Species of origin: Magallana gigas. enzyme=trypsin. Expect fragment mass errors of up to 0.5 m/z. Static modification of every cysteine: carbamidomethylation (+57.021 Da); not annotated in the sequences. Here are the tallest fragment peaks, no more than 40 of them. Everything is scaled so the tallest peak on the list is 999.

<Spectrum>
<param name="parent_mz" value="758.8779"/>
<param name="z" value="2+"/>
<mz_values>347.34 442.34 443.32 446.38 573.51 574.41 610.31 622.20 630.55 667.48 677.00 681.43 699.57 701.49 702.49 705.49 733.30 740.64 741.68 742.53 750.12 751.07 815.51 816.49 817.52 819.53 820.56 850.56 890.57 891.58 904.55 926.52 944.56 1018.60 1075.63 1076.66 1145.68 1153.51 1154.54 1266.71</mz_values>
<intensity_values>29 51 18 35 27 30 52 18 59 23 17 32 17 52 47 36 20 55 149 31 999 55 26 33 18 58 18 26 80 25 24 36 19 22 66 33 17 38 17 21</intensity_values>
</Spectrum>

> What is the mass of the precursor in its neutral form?
Subtract 1.00728 from the m/z and multiply the result by 2: 1515.741 Da.

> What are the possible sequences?
QQQNQANMQVLSK [firm]

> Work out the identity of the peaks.
y3 (347.34), y4 (446.38), y5 (574.41), y6 (705.49), y7 (819.53), y8 (890.57), y9 (1018.60), b5-NH3 (610.31), b6-NH3 (681.43), b8-NH3 (926.52), b10-NH3 (1153.51), b11-NH3 (1266.71), p-H2O^2 (750.12), y7 M+1 (820.56), y8 M+1 (891.58), b10-NH3 M+1 (1154.54)

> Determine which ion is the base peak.
Ion p-H2O^2 is the peak at m/z 750.12: the whole peptide after loss of water.

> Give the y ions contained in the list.
y3, y4, y5, y6, y7, y8 and y9.

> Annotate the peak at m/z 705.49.
At m/z 705.49: y6, corresponding to the last 6 residues (MQVLSK), charge 1+.

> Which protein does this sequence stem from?
Eukaryotic translation initiation factor 3 subunit D (CGI_10024813, K1RNZ6), residues 114 to 126 (other genes whose proteins hold it: 2).